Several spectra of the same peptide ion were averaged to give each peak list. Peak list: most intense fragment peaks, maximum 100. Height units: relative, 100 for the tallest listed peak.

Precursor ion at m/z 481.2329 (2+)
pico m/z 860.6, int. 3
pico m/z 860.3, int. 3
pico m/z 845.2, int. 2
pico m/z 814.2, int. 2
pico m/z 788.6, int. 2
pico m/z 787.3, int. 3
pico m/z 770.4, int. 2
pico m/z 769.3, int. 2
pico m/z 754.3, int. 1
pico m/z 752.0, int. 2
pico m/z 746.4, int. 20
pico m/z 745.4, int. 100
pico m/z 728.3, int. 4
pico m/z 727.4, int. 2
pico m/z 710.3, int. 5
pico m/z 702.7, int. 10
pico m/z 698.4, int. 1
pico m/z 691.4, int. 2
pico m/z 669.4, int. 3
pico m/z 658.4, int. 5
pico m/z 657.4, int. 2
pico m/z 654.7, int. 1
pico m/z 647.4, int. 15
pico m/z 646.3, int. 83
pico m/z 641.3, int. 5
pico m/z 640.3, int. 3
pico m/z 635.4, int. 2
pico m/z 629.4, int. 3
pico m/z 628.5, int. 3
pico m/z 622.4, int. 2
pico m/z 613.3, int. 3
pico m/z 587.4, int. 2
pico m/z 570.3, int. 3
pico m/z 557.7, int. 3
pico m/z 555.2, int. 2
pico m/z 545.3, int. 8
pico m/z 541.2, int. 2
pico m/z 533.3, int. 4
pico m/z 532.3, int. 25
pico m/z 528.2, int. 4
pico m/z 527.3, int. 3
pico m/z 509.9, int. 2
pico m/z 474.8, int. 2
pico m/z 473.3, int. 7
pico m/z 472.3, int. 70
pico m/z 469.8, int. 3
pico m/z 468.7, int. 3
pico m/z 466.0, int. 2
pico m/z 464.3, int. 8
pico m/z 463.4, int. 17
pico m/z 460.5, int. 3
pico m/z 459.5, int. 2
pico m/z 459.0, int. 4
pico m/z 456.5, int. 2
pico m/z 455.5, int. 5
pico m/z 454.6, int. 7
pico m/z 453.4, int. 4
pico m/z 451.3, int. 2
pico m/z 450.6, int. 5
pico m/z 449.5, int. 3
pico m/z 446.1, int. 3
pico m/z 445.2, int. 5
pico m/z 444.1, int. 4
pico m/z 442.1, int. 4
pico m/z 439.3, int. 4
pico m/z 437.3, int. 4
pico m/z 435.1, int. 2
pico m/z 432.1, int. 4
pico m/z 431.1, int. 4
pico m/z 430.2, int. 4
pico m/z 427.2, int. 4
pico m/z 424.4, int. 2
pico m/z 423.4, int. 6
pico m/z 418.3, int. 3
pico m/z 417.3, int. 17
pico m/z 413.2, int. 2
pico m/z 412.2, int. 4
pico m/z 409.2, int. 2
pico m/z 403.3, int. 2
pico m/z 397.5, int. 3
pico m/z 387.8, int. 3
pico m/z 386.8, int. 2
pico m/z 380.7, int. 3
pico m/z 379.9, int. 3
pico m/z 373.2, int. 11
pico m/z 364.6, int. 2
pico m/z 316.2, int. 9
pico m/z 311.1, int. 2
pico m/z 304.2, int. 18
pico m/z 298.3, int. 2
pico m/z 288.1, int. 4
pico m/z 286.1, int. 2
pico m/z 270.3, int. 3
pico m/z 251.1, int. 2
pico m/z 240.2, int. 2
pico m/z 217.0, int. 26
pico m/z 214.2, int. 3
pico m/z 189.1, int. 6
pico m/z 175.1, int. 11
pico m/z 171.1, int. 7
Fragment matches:
  175.1 y1
  304.2 y2
  417.3 y3
  532.3 y4
  646.3 y5
  745.4 y6
  373.2 y6^2
  217.0 b2
  316.2 b3
  430.2 b4
  545.3 b5
  658.4 b6
  787.3 b7
  727.4 y6-H2O
  412.2 b4-H2O
  527.3 b5-H2O
  528.2 b5-NH3
  640.3 b6-H2O
  641.3 b6-NH3
  770.4 b7-NH3
  189.1 a2
  288.1 a3
  472.3 prec-H2O^2
  418.3 y3+i
  533.3 y4+i
  647.4 y5+i
  746.4 y6+i
Candidate peptides: {"TDVNDIER": "secure"}
PTMs: none
Molecular formula: C38H64N12O17
Monoisotopic mass: 960.4512 Da
Share of listed intensity explained: 66%
Bonds covered: 6 of 7
Source protein: Probable translation initiation factor, mitochondrial (SPBC18E5.13, Q76PC7)
Residues: 151-158

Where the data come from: The sample is from Schizosaccharomyces pombe. Fragmentation used: CID. Expect fragment mass errors of up to 0.5 m/z.